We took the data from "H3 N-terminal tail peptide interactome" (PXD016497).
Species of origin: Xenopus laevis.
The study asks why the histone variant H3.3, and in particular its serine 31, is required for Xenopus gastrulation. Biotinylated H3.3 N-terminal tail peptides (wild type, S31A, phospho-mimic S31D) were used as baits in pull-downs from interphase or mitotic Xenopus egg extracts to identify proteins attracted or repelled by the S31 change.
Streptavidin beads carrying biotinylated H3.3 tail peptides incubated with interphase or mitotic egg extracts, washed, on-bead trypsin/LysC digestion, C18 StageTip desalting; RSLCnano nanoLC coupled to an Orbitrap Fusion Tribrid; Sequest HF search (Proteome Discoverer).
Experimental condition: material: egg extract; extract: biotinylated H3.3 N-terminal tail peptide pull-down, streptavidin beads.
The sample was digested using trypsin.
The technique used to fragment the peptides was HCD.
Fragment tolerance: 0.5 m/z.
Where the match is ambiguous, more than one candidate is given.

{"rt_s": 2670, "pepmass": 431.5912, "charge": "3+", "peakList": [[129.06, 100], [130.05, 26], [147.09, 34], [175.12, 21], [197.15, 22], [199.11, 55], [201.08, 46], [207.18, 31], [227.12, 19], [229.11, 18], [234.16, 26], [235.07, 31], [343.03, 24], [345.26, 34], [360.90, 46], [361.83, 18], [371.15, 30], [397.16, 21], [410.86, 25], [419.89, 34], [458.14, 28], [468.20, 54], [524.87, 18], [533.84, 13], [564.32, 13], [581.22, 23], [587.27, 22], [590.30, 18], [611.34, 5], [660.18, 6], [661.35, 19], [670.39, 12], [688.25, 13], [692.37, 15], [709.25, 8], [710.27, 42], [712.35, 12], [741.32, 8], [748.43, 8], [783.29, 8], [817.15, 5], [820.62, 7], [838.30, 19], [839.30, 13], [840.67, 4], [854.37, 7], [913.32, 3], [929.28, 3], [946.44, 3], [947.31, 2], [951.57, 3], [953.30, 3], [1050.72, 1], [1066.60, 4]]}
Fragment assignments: 129.06 y1-H2O, 147.09 y1, 199.11 a2, 227.12 b2, 234.16 y2, 235.07 y4^2, 371.15 y3, 410.86 y7-H2O^2, 419.89 y7^2, 468.20 y4, 524.87 y9-H2O^2, 533.84 y9^2, 581.22 y5, 590.30 y10^2, 710.27 y6, 712.35 b6, 838.30 y7, 839.30 y7 iso1, 951.57 y8, 1066.60 y9
Potential peptides:
1) LLDIKELPHSK | near certain
Molecular formula: C59H101N15O17 | Mass error: +1.4 ppm | Intensity explained: 53% | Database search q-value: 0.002 | Observed mass: 1291.752 Da | Residues whose order the peaks leave open: none